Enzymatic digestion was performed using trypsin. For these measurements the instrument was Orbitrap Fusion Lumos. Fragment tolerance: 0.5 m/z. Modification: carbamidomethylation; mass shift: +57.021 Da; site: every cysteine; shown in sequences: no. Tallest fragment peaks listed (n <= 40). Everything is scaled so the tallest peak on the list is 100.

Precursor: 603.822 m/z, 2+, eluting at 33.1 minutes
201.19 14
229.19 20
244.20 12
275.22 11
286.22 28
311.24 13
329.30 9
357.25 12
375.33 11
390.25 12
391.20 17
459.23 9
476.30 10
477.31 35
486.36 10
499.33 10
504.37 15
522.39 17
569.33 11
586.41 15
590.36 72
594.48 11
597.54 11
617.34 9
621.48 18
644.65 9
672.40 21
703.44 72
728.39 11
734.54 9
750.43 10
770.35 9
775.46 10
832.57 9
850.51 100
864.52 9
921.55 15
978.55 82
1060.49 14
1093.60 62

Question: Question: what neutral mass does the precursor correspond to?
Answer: From (m/z − 1.00728) × 2 we get 1205.629 Da.

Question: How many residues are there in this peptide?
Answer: It contains 12 residues.

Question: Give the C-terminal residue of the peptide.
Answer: K, that is, lysine.

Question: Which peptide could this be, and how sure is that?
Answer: LDGAFIISDAGK (prob. 99%)

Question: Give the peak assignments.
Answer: y3 +AGK (275.22), y4 +D (390.25), y5 +S (477.31), y6 +I (590.36), y7 +I (703.44), y8 +F (850.51), y9 +A (921.55), y10 +G (978.55), y11 +D (1093.60), b2 +LD (229.19), b3 +G (286.22), b4 +A (357.25), b5 +F (504.37), b6 +I (617.34), b11 (1060.49), y5-H2O (459.23), b5-H2O (486.36), a2 (201.19), a4 (329.30), a5 (476.30)

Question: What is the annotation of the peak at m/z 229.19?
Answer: m/z 229.19 is due to b2, that is, the first 2 residues (LD), charge 1+.

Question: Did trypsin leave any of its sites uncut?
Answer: No.